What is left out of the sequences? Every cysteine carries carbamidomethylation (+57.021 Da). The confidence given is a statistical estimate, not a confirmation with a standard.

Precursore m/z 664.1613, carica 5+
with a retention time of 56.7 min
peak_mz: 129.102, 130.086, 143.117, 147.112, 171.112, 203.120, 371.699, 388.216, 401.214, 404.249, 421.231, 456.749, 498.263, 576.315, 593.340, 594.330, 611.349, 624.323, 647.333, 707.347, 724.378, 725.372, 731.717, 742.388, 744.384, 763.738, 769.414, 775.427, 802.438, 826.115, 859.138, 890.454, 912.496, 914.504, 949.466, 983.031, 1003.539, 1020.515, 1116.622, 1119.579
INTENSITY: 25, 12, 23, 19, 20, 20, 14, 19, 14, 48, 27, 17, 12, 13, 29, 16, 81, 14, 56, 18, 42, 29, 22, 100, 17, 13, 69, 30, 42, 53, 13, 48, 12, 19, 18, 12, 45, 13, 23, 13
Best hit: NGKTPLMVAVLNNHEELVQLLLDKGADASVK
ID confidence: very strong
Also possible: none
Mods: none
Chemical formula: C145H246N40O46S
Precursor error: -4.8 ppm
Bond coverage: 17 of 30
Protein match: Fibronectin type 3 and ankyrin repeat domains protein 1 (FANK1, Q8TC84)
Peak annotations: b7 742.388, b6 611.349, y21+++ 769.414, y7 647.333, y23+++ 826.115, y4 404.249, y9 890.454, y10 1003.539, b7-H2O 724.378, y22+++ 802.438, y8 775.427, b6-H2O 593.340, b8++ 421.231, y1-H2O 129.102, internal VA-CO 143.117, y11 1116.622, y20+++ 731.717, internal VA 171.112, y8++ 388.216, y17++ 914.504, y1 147.112, b9++ 456.749, b4 401.214, b7++ 371.699, y24+++ 859.138, b5 498.263, b9 912.496, y18++ 983.031, y1-NH3 130.086

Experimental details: Source species: Homo sapiens. The sample was digested using trypsin. MS2 fragmentation method: HCD.